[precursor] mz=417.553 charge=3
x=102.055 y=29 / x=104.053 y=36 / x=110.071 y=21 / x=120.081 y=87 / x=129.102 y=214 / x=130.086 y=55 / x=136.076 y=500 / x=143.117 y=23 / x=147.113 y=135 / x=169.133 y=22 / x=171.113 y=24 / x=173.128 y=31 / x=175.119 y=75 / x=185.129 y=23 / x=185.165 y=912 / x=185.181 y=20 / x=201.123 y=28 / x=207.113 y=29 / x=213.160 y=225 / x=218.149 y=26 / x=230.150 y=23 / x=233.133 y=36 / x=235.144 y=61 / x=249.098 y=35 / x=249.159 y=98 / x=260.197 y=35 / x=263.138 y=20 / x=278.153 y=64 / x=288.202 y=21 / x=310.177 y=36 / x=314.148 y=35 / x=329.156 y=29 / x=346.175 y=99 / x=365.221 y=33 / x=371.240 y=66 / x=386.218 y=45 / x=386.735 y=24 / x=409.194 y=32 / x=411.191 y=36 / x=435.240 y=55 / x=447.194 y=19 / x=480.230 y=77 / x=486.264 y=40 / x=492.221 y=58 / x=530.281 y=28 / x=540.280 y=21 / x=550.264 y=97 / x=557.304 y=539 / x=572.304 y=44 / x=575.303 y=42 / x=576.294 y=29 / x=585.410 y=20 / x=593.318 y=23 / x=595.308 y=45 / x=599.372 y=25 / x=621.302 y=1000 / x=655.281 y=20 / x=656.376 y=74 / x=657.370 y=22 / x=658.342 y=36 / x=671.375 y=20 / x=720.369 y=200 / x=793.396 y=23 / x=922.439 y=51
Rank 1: VTKEEAIAMMK (90%)
PTMs: none | Elemental formula: C53H95N13O17S2 | Calculated monoisotopic mass: 1249.6410 Da | Explained intensity: 15% | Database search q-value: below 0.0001 | Precursor neutral mass: 1249.637 Da | Order taken from the database: E5-A6
Assigned peaks:
immonium E 102.06
immonium M 104.05
y(1)-H2O 129.10
y(1)-NH3 130.09
y(1) 147.11
a(2) 173.13
b(2) 201.12
y(2) 278.15
b(7)++ 386.22
y(3) 409.19
y(4) 480.23
y(10)++ 576.29
y(5) 593.32
b(6) 658.34
y(7) 793.40
y(8) 922.44
Apparently also in the isolation window: LVADM[Oxidation]IR/2 at m/z 417.23, with y(1) 175.12, b(2) 213.16, y(2) 288.20, y(3) 435.24, y(4) 550.26, y(5) 621.30, y(6) 720.37

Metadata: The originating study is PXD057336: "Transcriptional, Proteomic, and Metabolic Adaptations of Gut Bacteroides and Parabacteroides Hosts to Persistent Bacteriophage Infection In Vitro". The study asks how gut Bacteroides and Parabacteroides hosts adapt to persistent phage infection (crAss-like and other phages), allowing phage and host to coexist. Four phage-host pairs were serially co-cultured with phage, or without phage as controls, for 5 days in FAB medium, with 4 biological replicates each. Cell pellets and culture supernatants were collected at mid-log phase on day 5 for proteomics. The digesting enzyme was trypsin. Which instrument and fragmentation? Orbitrap Exploris 480 and HCD.